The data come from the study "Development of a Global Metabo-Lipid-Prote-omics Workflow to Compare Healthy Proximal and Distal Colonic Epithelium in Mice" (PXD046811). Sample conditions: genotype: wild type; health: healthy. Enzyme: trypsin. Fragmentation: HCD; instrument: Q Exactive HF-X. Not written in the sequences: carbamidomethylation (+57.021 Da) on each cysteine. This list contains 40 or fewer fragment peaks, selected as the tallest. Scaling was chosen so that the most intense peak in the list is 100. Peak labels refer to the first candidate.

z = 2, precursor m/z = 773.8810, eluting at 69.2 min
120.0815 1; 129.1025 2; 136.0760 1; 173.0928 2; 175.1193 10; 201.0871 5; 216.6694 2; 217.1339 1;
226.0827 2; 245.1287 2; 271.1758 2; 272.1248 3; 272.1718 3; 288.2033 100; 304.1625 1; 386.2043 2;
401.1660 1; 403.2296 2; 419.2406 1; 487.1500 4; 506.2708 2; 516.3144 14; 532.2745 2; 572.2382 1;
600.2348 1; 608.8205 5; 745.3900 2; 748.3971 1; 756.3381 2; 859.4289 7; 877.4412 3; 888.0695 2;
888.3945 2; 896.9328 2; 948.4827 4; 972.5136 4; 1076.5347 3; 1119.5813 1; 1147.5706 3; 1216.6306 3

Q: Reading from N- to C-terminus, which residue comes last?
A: R = arginine.

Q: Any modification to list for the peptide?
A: No reportable modification.

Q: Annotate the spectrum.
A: y_1 +R 175.1193; y_2 +E 304.1625; y_3 +V 403.2296; y_4 +E 532.2745; y_6 +NV 745.3900; y_7 +N 859.4289; y_8 +I 972.5136; y_9 +F 1119.5813; y_10 +P 1216.6306; y_10 2+ 608.8205; y_3-NH3 386.2043; b_2-H2O 226.0827; imm F 120.0815

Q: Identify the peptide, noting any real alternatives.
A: ENSPFINNVEVER, very high, 99%

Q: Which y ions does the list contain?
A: y1, y2, y3, y4, y6, y7, y8, y9 and y10.